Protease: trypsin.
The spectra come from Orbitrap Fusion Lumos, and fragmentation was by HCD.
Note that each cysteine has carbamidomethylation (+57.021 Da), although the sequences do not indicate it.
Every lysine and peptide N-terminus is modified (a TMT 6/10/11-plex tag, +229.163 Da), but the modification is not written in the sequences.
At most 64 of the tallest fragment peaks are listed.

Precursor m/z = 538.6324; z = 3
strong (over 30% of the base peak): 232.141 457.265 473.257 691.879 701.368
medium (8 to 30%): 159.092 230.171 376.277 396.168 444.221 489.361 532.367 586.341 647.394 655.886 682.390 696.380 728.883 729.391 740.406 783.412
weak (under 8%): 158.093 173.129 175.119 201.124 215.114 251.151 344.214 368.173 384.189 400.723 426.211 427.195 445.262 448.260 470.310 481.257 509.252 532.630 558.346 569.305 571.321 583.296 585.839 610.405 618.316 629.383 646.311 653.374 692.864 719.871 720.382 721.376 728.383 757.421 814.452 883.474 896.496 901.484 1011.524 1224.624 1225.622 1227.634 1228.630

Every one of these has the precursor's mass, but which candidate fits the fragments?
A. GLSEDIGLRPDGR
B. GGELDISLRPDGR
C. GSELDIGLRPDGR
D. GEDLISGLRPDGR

B
The b and y ion matches total 7 for A, 14 for B, 7 for C and 8 for D.

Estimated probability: 0.99
Annotated peaks: 175.119 -> y1+, 232.141 -> y2+, 444.221 -> y4+, 400.723 -> y7++, 457.265 -> y8++, 571.321 -> y10++, 344.214 -> b2+, 473.257 -> b3+, 586.341 -> b4+, 701.368 -> b5+, 814.452 -> b6+, 901.484 -> b7+, 585.839 -> b9++, 691.879 -> b11++, 158.093 -> y1-NH3+, 215.114 -> y2-NH3+, 426.211 -> y4-H2O+, 427.195 -> y4-NH3+, 583.296 -> y5-NH3+, 696.380 -> y6-NH3+, 783.412 -> y7-NH3+, 896.496 -> y8-NH3+, 448.260 -> y8-H2O++, 1011.524 -> y9-NH3+, 883.474 -> b7-H2O+, 445.262 -> a3+, 558.346 -> a4+, 532.630 -> precursor-H2O+++, 173.129 -> internal IS-CO, 201.124 -> internal IS, 470.310 -> internal ISLR, 230.171 -> cleaved tag